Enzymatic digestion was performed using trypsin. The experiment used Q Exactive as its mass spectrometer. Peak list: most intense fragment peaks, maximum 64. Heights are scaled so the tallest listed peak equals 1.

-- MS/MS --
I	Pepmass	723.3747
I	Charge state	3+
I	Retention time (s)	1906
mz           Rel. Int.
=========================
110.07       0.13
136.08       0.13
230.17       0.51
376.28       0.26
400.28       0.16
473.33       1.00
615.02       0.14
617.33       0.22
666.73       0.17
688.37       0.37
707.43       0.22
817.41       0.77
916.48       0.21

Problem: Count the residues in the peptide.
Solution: Length: 16 residues.

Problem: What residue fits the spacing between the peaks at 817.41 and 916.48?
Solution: The gap comes to 99.07. The residue that fits is valine (V), residue mass 99.07.

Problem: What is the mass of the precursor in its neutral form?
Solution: 2167.102 Da, calculated as (m/z − 1.00728) × 3.

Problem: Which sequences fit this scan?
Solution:
* [TMT6plex]-AVC[Carbamidomethyl]GAEVGC[Carbamidomethyl]TNIAYPK[TMT6plex] (confidence 0.99)

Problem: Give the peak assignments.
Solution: {"136.08": "Y immonium", "230.17": "tag ion", "376.28": "y1", "400.28": "b2", "473.33": "y2", "617.33": "b4", "688.37": "b5", "707.43": "y4", "817.41": "b6", "916.48": "b7"}

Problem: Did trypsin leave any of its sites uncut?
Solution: No missed cleavages.

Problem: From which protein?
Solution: Sodium/glucose cotransporter 1 (slc5a1, Q6NWE6), residues 350 to 365.

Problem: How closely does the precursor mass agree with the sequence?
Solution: The deviation from the calculated m/z of 723.3797 is -6.9 ppm.

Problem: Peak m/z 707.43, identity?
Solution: The identity of the m/z 707.43 peak is y4: the last 4 residues (AYPK), charge 1+.